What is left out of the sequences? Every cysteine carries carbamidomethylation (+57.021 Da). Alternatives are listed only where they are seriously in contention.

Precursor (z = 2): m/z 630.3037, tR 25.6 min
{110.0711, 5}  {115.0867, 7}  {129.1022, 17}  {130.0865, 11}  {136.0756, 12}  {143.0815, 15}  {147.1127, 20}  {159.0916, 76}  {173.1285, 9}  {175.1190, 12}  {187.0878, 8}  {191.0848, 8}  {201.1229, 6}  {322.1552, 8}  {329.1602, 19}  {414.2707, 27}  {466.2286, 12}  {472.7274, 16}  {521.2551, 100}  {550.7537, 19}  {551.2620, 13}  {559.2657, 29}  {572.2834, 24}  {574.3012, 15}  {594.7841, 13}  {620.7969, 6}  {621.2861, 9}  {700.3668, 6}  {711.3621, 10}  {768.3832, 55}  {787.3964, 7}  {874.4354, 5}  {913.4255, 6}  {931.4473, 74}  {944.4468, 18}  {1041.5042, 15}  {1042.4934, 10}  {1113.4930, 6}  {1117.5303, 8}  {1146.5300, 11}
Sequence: AAWYGHCPGLK (prob. 0.99)
PTMs: only the fixed ones
Chemical formula: C58H82N16O14S
Calculated mass: 1258.5917 Da
Mass error: +0.9 ppm
Matched intensity: 60%
Bonds covered: 8 of 10
Neutral mass: 1258.593 Da
What each peak is: 147.11 (y1), 414.27 (y4), 574.30 (y5), 711.36 (y6), 768.38 (y7), 931.45 (y8), 466.23 (y8 2+), 1117.53 (y9), 559.27 (y9 2+), 594.78 (y10 2+), 143.08 (b2), 329.16 (b3), 1113.49 (b10), 129.10 (y1-H2O), 130.09 (y1-NH3), 550.75 (y9-NH3 2+), 115.09 (a2), 110.07 (Imm-H), 136.08 (Imm-Y), 159.09 (Imm-W)

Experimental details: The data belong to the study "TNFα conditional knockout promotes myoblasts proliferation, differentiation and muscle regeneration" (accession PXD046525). The sample analysed here came from Mus musculus. Sample conditions: material: primary myoblasts; genotype: floxed control (Tnf flox); time: 2 days differentiation; extract: cytoplasmic protein fraction. Digestion of the proteins employed trypsin. Mass spectrometer Orbitrap Exploris 480, fragmentation HCD.